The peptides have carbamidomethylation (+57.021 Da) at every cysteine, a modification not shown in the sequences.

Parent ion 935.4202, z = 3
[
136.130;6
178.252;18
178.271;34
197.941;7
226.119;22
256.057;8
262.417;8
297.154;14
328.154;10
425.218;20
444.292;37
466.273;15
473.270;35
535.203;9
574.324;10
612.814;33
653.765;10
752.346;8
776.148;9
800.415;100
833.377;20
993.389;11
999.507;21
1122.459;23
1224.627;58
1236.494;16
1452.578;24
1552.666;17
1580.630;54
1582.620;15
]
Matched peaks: [(473.270, "y4"), (574.324, "y5 +T"), (800.415, "y7 +PE"), (999.507, "y9 +AQ"), (1224.627, "y11 +PQ"), (612.814, "y11++"), (833.377, "b7"), (1122.459, "b9 +CE"), (1236.494, "b10 +N"), (1452.578, "b12 +SE"), (1580.630, "b13 +Q"), (653.765, "b11-NH3++"), (226.119, "internal QP"), (297.154, "internal PQA"), (425.218, "internal QPQA")]
Ranked matches:
* ETVRSEMCENSEQPQAQPETPTQK (prob. 90%)
Modifications: only the fixed ones; Monoisotopic mass: 2803.2389 Da; Error: -0.0 ppm; Backbone bonds with an ion: 9 of 23; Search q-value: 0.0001; Protein's organism: Mus musculus; Measured neutral mass: 2803.239 Da

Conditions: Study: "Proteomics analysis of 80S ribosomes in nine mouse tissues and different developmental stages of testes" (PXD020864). Taxonomy: Mus musculus. Sample details: material: brain; time: adult; extract: 80S ribosome (monosome) proteins. Digest: trypsin. Mass spectrometer Orbitrap Fusion Lumos, fragmentation HCD.